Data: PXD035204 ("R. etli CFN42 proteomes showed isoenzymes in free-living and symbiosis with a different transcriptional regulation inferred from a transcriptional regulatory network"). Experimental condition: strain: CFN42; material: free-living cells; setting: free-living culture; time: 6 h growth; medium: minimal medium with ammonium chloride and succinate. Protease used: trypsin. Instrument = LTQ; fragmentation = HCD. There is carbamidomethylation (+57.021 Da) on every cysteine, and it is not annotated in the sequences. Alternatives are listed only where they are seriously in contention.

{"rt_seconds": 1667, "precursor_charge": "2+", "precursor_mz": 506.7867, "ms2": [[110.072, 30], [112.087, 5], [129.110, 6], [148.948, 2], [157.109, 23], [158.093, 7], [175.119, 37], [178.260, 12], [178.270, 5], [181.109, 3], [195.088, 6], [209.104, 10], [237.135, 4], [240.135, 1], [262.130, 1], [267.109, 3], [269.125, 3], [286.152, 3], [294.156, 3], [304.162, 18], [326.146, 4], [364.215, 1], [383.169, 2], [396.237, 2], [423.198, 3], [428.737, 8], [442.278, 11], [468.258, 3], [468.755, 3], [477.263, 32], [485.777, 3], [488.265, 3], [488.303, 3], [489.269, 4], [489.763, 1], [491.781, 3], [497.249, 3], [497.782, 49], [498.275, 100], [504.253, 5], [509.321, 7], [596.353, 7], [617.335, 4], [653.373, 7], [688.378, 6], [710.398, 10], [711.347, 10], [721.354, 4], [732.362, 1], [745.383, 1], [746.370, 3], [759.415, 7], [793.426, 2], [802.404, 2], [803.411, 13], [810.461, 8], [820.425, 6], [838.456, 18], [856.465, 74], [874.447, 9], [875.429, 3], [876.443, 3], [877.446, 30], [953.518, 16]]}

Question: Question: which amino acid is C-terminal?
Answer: It is arginine (R).

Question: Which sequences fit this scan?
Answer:
1. RPAALSGGQR | secure

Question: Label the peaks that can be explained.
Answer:
- 498.275: parent-NH3^2+
- 856.465: y9
- 497.782: parent-H2O^2+
- 175.119: y1
- 157.109: y1-H2O
- 838.456: b9
- 710.398: b8
- 428.737: y9^2+
- 810.461: a9
- 596.353: b6
- 653.373: b7
- 759.415: y8
- 509.321: b5
- 158.093: y1-NH3
- 688.378: y7
- 112.087: imm(R-NH3)
- 504.253: y5
- 617.335: y6
- 237.135: b2-NH3
- 286.152: y2-NH3
- 396.237: b4
- 240.135: int(PAA)

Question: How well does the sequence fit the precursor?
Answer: +1.5 ppm, based on a calculated m/z of 506.7860.